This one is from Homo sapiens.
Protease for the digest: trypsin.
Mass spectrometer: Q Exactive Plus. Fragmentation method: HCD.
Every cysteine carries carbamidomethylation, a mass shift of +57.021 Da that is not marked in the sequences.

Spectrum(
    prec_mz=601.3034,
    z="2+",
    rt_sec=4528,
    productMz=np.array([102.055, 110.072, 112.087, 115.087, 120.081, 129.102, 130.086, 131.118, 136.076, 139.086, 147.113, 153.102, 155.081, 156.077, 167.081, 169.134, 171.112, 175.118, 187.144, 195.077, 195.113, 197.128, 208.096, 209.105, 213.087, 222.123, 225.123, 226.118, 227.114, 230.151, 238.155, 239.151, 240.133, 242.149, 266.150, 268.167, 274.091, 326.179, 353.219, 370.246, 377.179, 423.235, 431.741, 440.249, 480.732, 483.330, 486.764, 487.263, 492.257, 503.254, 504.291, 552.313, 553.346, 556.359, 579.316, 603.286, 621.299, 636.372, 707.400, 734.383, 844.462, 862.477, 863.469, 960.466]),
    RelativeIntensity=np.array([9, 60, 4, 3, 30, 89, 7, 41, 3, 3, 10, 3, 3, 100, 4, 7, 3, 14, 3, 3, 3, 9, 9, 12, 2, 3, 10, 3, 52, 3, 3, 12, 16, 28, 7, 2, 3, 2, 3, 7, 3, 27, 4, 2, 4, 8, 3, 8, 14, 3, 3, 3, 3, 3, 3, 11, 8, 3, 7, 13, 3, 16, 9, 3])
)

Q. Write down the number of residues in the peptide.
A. 10 residues in total.

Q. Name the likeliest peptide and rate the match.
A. LQKLES[Phospho]PVAH
Confidence: 0.99

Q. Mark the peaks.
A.
156.077 y1
110.072 immonium H
227.114 y2
242.149 b2
423.235 y4
862.477 y8-H3PO4
492.257 y5-H3PO4
734.383 y7-H3PO4
209.105 y2-H2O
225.123 b2-NH3
197.128 PV internal
102.055 immonium E
483.330 b4
621.299 y6-H3PO4
169.134 PV-CO internal
370.246 b3
480.732 y8++
431.741 y8-H3PO4++
353.219 b3-NH3
171.112 VA internal
552.313 precursor-H3PO4++
326.179 y3
268.167 PVA internal